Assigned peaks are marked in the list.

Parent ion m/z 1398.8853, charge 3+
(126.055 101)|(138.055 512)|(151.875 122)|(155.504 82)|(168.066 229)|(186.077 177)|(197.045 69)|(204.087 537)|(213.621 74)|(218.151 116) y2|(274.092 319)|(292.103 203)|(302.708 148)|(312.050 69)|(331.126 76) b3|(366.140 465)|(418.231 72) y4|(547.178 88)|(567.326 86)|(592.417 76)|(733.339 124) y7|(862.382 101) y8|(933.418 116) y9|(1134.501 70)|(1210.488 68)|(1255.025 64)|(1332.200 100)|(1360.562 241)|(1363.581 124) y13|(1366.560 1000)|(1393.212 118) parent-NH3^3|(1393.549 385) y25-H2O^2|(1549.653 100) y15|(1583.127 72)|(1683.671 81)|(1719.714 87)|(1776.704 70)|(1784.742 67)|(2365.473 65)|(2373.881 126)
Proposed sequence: SDQAEEGGSEKEGSS(+79.97)EKEEGEQEEGETEAEAEGEEAEAK (20%); or SDQAEEGGSEKEGS(+79.97)SEKEEGEQEEGETEAEAEGEEAEAK (20%); or SDQAEEGGS(+79.97)EKEGSSEKEEGEQEEGETEAEAEGEEAEAK (20%); or other (40%)
Precursor neutral mass: 4193.634 Da

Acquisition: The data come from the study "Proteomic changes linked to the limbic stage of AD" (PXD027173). Origin (species): Homo sapiens. The sample: material: brain tissue, hippocampal formation; clinical group: Alzheimer's disease (Braak stage III-IV); extract: Fe(III)-IMAC phosphopeptide enrichment. The digesting enzyme was trypsin. Instrument: Q Exactive HF (fragmentation by HCD).